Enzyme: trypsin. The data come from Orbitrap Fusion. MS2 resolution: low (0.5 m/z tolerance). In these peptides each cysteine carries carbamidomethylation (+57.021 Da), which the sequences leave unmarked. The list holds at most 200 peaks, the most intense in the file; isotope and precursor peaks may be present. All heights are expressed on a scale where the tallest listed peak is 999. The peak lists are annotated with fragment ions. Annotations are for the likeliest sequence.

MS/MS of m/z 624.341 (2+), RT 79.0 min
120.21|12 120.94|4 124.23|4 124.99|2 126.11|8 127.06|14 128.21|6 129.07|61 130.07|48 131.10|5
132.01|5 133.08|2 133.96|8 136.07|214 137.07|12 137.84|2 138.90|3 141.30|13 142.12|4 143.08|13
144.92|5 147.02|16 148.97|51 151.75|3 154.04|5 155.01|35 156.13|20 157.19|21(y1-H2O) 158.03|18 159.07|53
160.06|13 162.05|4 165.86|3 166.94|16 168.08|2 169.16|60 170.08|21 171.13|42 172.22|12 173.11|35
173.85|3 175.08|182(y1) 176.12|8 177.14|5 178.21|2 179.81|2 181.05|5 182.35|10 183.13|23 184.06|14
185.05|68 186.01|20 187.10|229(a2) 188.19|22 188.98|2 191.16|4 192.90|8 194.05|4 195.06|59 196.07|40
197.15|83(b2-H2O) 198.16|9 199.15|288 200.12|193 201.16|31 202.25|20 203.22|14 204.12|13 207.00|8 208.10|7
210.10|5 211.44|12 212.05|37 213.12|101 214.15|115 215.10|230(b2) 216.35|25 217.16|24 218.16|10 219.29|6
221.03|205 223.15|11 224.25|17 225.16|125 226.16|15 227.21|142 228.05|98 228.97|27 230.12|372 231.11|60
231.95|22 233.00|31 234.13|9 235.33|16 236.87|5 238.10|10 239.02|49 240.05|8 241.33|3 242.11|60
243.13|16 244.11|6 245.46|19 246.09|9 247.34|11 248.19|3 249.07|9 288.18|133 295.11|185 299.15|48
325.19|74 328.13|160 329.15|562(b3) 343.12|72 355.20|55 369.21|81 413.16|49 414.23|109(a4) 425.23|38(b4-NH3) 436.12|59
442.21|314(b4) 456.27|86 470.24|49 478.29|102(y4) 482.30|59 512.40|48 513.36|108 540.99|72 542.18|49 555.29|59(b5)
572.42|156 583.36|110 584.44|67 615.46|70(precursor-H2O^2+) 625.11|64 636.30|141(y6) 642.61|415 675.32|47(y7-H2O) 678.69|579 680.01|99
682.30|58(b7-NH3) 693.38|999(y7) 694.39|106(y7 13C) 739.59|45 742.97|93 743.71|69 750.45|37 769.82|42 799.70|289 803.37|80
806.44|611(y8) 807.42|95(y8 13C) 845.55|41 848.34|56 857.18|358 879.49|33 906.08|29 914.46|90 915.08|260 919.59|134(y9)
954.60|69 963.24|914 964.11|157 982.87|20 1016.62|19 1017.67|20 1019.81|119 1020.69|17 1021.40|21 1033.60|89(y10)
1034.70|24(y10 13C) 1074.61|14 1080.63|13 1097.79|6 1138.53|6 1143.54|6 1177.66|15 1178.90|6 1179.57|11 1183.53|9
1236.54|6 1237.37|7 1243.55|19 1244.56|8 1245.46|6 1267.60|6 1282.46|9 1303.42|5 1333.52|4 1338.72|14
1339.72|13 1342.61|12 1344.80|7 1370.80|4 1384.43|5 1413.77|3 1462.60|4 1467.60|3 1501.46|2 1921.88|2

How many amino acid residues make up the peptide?
The peptide is 12 residues long.

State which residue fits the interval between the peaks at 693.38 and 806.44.
Observed difference: 113.06. Matching residue: leucine or isoleucine (L/I). Residue mass: 113.08.

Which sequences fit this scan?
DVNLIGSAGFVR (prob. 99%)

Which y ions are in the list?
y1, y4, y6, y7, y8, y9 and y10.

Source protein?
Luciferase-like oxidoreductase (MSMEI_6425, I7GFZ2), residues 297 to 308.

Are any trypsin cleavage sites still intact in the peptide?
Zero missed sites.